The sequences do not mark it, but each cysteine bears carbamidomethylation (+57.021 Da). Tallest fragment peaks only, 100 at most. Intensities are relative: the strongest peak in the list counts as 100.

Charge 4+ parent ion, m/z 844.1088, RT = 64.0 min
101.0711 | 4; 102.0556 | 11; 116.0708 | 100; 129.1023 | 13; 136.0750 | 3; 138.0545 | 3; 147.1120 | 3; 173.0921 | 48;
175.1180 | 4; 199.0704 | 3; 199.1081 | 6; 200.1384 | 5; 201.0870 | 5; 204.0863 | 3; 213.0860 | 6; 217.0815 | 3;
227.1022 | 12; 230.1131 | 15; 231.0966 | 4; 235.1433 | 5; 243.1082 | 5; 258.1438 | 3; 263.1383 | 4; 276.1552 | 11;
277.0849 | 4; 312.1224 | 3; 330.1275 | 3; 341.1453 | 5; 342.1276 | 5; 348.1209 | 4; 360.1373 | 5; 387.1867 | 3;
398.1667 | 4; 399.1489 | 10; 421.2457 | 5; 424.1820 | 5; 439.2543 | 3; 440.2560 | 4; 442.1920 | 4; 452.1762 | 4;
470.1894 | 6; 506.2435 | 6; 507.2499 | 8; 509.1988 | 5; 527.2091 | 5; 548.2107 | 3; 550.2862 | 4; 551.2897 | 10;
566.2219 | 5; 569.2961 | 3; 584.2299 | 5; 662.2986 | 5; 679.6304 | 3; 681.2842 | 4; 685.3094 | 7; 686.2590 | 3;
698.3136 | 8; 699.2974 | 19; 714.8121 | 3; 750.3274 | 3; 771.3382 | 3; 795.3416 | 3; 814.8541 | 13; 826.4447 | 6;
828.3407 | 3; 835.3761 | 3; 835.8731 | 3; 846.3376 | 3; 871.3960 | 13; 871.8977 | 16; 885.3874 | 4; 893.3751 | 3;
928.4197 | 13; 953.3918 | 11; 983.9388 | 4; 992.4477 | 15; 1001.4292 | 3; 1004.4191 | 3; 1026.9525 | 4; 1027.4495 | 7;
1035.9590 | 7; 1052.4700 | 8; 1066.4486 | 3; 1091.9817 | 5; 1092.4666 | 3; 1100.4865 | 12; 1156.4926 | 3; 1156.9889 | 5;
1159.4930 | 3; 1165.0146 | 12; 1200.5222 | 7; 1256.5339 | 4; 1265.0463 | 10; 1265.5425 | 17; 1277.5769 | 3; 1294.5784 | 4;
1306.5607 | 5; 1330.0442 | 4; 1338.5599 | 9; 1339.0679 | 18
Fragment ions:
Q immonium 101.0711
E immonium 102.0556
y1 116.0708
y2 173.0921
int. ES-H2O 199.0704
int. PE-CO 199.1081
b2 200.1384
int. AE 201.0870
int. ES 217.0815
int. PE 227.1022
y3 230.1131
int. NQ 243.1082
int. EM(+15.99) 277.0849
int. EEA 330.1275
int. PEN 341.1453
int. AEM(+15.99) 348.1209
int. PENG 398.1667
int. PESQ 442.1920
y7-NH3 584.2299
y8-NH3 681.2842
int. PESQED 686.2590
y8 698.3136
b12(2+) 714.8121
b13(2+) 750.3274
b14(2+) 814.8541
b15(2+) 871.3960
b15(2+) M+1 871.8977
b8 885.3874
b16(2+) 928.4197
b17-NH3(2+) 983.9388
b17(2+) 992.4477
b18-H2O(2+) 1026.9525
b18-NH3(2+) 1027.4495
b18(2+) 1035.9590
b19-NH3(2+) 1091.9817
b19(2+) 1100.4865
b20-NH3(2+) 1156.4926
b20-NH3(2+) M+1 1156.9889
b20(2+) 1165.0146
b21(2+) 1200.5222
b22-NH3(2+) 1256.5339
b22(2+) 1265.0463
b22(2+) M+1 1265.5425
b23-NH3(2+) 1330.0442
b23(2+) 1338.5599
b23(2+) M+1 1339.0679
ID: KAPESQEDEEERAELNQSEEAEM(+15.99)PENGAGGP, probability 0.99
Chemical formula: C134H209N39O61S; Calculated monoisotopic mass: 3372.4172 Da; Precursor mass error: -3.3 ppm; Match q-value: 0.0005; Protein match: Advanced glycosylation end product-specific receptor (Ager, Q62151); Taxon: Mus musculus; Order taken from the database: K1-A2, P3-D8, E9-R12, P24-A28

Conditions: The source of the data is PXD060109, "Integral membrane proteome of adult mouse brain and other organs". This sample is of Mus musculus origin. Experimental condition: genotype: wild type; material: lung; extract: integral membrane fraction (carbonate-extracted); time: adult. Protein cleavage by trypsin.